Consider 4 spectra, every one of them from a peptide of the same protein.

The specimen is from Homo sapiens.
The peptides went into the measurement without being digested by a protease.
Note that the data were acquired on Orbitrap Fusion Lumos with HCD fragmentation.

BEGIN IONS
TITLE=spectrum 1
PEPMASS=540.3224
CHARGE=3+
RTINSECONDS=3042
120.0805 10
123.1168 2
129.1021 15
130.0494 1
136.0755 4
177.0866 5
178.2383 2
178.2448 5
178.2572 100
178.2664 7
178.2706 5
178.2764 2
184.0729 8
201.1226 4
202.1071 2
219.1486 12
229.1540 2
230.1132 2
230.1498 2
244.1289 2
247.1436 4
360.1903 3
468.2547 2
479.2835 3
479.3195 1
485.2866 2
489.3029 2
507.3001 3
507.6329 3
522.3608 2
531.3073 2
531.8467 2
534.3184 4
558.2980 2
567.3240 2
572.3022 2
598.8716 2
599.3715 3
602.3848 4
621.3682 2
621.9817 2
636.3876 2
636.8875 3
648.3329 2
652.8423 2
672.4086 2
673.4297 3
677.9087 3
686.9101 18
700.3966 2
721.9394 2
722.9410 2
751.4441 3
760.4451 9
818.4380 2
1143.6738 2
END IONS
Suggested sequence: VFTKNLDKALKLASA
Estimated confidence: 99%
Assignments: y13++ at 686.9101, a2 at 219.1486, Imm-F at 120.0805, y14++ at 760.4451, y2 at 177.0866, b2 at 247.1436, parent-H2O+++ at 534.3184, y6 at 602.3848, y7 at 673.4297, b12-NH3++ at 677.9087, y14+++ isotope at 507.6329, y14+++ at 507.3001, y14-H2O++ at 751.4441, y12++ isotope at 636.8875, y3-H2O at 230.1132, b11-NH3++ at 621.3682, b7 at 818.4380, y12++ at 636.3876, y5 at 489.3029, b13++ at 721.9394, y11 at 1143.6738

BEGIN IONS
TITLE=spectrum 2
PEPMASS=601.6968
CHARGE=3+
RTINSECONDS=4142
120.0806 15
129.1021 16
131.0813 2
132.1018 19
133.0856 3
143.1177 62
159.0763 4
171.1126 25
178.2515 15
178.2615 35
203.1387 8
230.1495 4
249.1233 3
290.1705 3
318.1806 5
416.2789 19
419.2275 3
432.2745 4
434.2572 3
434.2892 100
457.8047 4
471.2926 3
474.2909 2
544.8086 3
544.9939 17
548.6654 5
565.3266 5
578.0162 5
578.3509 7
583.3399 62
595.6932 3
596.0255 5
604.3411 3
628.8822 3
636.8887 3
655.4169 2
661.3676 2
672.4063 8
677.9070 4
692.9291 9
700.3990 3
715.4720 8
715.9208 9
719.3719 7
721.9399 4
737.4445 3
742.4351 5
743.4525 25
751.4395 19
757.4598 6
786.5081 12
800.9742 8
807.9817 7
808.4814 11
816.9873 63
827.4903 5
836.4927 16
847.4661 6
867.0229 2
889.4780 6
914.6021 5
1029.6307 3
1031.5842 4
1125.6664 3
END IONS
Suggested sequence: AVFTKNLDKALKLASAL
Estimated confidence: 99%
Assignments: y15++ at 816.9873, a2 at 143.1177, y14++ at 743.4525, b2 at 171.1126, y1 at 132.1018, y15+++ at 544.9939, b16++ at 836.4927, Imm-F at 120.0806, y8 at 786.5081, y15-NH3++ at 808.4814, y13++ at 692.9291, b15++ at 800.9742, y2 at 203.1387, y7 at 715.4720, y15-H2O++ at 807.9817, y16+++ isotope at 578.3509, b14++ at 757.4598, b8 at 889.4780, b16-H2O++ at 827.4903, parent-NH3+++ at 596.0255, y16+++ at 578.0162, y9 at 914.6021, b3 at 318.1806, internal AS at 159.0763, y9++ at 457.8047, b13++ at 721.9399, internal TK at 230.1495, b10++ at 544.8086, y12++ at 628.8822, parent-H2O+++ at 595.6932, y10 at 1029.6307, y3 at 290.1705, internal FT at 249.1233, b4 at 419.2275, b6 at 661.3676, internal AS-CO at 131.0813, y5 at 474.2909

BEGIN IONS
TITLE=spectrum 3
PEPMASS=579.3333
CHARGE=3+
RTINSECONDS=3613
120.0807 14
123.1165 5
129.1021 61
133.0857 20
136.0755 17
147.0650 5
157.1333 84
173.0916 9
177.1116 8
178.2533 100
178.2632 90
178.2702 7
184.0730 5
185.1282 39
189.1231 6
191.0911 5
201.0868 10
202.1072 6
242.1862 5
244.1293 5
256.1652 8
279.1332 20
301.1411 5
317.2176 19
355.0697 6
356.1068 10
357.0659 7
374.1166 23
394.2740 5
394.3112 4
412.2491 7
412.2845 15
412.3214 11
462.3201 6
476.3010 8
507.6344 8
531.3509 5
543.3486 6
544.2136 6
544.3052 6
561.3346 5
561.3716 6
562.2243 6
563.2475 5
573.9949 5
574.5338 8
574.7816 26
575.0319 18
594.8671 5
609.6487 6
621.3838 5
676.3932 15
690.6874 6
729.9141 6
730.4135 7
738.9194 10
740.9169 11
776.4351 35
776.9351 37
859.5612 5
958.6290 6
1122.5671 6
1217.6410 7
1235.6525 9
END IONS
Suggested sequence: ALAEYTEVKTVTIKLG
Estimated confidence: 99%
Assignments: a2 at 157.1333, b2 at 185.1282, y14++ isotope at 776.9351, y14++ at 776.4351, y3 at 317.2176, Imm-Y at 136.0755, y12++ at 676.3932, y13++ at 740.9169, b3 at 256.1652, y2 at 189.1231, y9 at 958.6290, y8 at 859.5612, y11++ at 594.8671, y5 at 531.3509

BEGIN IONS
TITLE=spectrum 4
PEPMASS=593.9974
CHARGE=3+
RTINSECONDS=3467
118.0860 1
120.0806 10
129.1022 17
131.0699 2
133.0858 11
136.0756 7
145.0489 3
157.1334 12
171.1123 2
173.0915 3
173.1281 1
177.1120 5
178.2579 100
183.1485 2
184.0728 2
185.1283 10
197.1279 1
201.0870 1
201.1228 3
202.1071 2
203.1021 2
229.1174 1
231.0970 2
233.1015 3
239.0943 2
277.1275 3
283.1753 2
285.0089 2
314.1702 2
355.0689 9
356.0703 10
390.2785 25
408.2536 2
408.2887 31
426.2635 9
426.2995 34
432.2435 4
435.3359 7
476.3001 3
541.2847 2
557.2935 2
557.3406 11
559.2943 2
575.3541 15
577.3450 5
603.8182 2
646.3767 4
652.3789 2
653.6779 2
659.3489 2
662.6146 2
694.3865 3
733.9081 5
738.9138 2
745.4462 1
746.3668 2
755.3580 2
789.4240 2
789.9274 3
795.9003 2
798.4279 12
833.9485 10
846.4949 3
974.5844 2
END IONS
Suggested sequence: LAEYTEVKTVTIKLGD
Estimated confidence: 99%
Assignments: a2 at 157.1334, y14++ at 798.4279, b2 at 185.1283, y15++ at 833.9485, Imm-Y at 136.0756, y13++ at 733.9081, y6 at 646.3767, y4 at 432.2435, y8 at 846.4949, y14-H2O++ isotope at 789.9274, b10-NH3++ at 559.2943, y9 at 974.5844, y14-H2O++ at 789.4240, b13++ at 738.9138, b3 at 314.1702, y12++ at 652.3789, y7 at 745.4462

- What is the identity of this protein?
  Retinaldehyde dehydrogenase 3 (ALDH1A3, P47895).

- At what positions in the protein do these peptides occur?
  AVFTKNLDKALKLASAL (442-458), VFTKNLDKALKLASA (443-457), ALAEYTEVKTVTIKLG (493-508), LAEYTEVKTVTIKLGD (494-509).

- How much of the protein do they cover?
  Residue count: 34 covered of 512 total (7%).